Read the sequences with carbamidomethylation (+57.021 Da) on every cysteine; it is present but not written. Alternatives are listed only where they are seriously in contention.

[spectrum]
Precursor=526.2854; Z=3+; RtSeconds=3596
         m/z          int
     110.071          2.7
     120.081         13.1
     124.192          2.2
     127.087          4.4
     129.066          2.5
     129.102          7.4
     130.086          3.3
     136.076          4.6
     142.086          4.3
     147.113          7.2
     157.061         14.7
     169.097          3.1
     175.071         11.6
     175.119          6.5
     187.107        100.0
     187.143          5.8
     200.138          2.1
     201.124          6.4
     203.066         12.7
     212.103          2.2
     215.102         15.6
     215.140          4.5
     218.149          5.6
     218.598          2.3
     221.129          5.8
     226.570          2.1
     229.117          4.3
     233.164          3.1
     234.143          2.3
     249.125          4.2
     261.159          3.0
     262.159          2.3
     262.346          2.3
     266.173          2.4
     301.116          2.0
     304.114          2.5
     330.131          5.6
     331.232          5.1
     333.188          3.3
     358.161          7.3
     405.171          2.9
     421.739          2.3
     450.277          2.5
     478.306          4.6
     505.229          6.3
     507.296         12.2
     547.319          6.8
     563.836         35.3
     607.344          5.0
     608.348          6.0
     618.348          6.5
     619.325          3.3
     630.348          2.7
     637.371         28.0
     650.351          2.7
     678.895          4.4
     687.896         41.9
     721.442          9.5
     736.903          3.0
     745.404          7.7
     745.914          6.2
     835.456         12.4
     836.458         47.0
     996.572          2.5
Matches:
1) SDTFINLREVLNR	99%
Modifications: none; Monoisotopic mass: 1575.8369 Da; Precursor error: -1.6 ppm; Matched intensity: 32%
Peaks accounted for: imm F (120.081) | a2 (175.071) | y1 (175.119) | b2 (203.066) | b3 (304.114) | y7^2 (450.277) | y8^2 (507.296) | y9^2 (563.836) | y10^2 (637.371) | y11-H2O^2 (678.895) | y11^2 (687.896) | y12^2 (745.404)
Probable co-eluting peptide: DVDLEFLAK, 2+, precursor 525.28. Ions: y1 (147.113) | b2 (215.102) | y2 (218.149) | b3 (330.131) | y3 (331.232) | y5 (607.344) | y7 (835.456)

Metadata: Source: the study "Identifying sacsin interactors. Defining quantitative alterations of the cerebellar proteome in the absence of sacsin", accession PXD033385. Species in the dataset: Homo sapiens and Mus musculus. Experimental condition: strain: C57BL/6; material: cerebellum; genotype: Sacs knockout; extract: whole tissue lysate (8 M urea); method: Orbitrap Exploris 480. Digestion enzyme: trypsin. Fragmentation = HCD.